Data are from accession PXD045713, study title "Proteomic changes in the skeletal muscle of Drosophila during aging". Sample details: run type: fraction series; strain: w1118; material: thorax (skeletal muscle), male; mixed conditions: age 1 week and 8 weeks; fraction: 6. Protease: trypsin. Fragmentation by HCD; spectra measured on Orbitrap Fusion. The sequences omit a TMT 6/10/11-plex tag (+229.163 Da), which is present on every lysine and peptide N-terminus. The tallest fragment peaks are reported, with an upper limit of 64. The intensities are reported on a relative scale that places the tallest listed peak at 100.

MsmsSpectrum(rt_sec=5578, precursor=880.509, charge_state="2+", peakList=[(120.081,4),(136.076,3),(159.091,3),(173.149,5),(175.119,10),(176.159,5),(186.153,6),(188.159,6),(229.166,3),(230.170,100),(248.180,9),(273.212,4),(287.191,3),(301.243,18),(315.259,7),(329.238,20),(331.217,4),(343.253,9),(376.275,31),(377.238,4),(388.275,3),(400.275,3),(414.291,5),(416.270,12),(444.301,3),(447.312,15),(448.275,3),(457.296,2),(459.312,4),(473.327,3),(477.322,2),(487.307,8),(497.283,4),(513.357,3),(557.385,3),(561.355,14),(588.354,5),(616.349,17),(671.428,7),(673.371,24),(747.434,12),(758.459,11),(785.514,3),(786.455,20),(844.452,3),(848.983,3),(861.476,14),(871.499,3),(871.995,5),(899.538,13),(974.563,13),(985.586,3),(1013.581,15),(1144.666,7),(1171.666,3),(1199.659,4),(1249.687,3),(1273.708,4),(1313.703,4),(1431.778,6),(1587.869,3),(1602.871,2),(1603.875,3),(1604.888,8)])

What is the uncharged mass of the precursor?
1759.003 Da, i.e. (m/z − 1.00728) × 2.

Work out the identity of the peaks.
376.275: y1
447.312: y2
561.355: y3
747.434: y4
861.476: y5
974.563: y6
1144.666: y8
1273.708: y9
1431.778: y11
329.238: b1
416.270: b2
487.307: b3
616.349: b4
673.371: b5
786.455: b6
899.538: b7
1013.581: b8
1199.659: b9
1313.703: b10
844.452: y5-17
301.243: a1
388.275: a2
459.312: a3
588.354: a4
758.459: a6
985.586: a8
1171.666: a9
871.499: p-18^2
871.995: p-17^2
159.091: Imm-W
230.170: tag ion

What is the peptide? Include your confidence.
VSAEGILNWNAK
Confidence in the match: 99%